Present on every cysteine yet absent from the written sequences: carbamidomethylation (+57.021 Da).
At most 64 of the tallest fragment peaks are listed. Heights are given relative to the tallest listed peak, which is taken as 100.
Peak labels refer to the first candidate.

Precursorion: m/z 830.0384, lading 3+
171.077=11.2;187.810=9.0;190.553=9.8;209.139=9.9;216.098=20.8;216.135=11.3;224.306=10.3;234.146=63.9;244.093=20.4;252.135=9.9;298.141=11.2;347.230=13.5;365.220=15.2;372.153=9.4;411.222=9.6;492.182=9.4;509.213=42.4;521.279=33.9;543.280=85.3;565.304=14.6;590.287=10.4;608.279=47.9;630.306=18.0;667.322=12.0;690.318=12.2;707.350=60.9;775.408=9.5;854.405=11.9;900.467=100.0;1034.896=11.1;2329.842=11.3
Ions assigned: 216.098 (a2); 216.135 (y2-H2O); 234.146 (y2); 244.093 (b2); 347.230 (y3); 372.153 (b3); 492.182 (b4-NH3); 509.213 (b4); 565.304 (y5); 608.279 (b5); 667.322 (internal PTHSML); 690.318 (b6-NH3); 707.350 (b6); 900.467 (y8)
ID: NEQHVVFNDDSSTDPTHSMLSK [fairly confident]
Molecular formula: C103H158N30O40S; Calculated monoisotopic mass: 2487.0972 Da; Mass error: -1.6 ppm; Share of listed intensity explained: 60%; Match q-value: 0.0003; Neutral mass: 2487.093 Da; Stretches of unproven order: N1-E2, F7-D14, P15-H17, S18-M19, S21-K22

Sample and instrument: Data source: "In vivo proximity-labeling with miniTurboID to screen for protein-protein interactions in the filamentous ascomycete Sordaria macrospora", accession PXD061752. The sample material stems from Sordaria macrospora. Sample details: material: mycelium, biotin affinity-enriched proteins; medium: Biomalt maize medium. Peptides were produced with trypsin as the protease. Acquisition instrument: Q Exactive HF. Peaks come from MaxQuant's processed lists, in which most multiply charged fragments are given as 1+.